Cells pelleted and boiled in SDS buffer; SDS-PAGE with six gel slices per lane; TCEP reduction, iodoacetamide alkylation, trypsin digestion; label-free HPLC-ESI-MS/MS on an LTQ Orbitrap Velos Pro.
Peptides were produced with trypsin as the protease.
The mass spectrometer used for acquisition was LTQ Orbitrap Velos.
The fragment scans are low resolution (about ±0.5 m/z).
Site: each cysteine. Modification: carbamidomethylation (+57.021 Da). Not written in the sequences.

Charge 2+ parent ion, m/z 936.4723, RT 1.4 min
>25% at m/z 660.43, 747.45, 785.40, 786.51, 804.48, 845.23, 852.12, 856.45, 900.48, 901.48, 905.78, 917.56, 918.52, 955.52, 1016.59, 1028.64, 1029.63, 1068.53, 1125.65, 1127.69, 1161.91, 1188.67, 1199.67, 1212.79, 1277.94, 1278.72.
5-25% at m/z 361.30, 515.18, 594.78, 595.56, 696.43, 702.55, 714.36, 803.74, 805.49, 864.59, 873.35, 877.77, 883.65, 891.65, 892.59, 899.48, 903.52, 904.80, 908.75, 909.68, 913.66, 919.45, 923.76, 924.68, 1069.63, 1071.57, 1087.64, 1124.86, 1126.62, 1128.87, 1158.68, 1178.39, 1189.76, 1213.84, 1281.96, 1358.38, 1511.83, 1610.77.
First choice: (pyro)-QAPDFTAAAVLGSGEIVDK (0.90)
Modified residues: cyclisation to pyroglutamate on the N-terminus | Monoisotopic mass: 1870.9313 Da | Error: -0.6 ppm | Explained intensity: 46% | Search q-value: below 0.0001
Labelled peaks:
804.48 → y8
917.56 → y9
1068.53 → b11
918.52 → y9 isotope
955.52 → b10
856.45 → b9
1212.79 → b13
747.45 → y7
1016.59 → y10
785.40 → b8
660.43 → y6
1125.65 → b12
1087.64 → y11
1213.84 → b13 isotope
1610.77 → b17
1511.83 → b16
696.43 → b7-18
805.49 → y8 isotope
1158.68 → y12
714.36 → b7
1126.62 → b12 isotope
361.30 → y3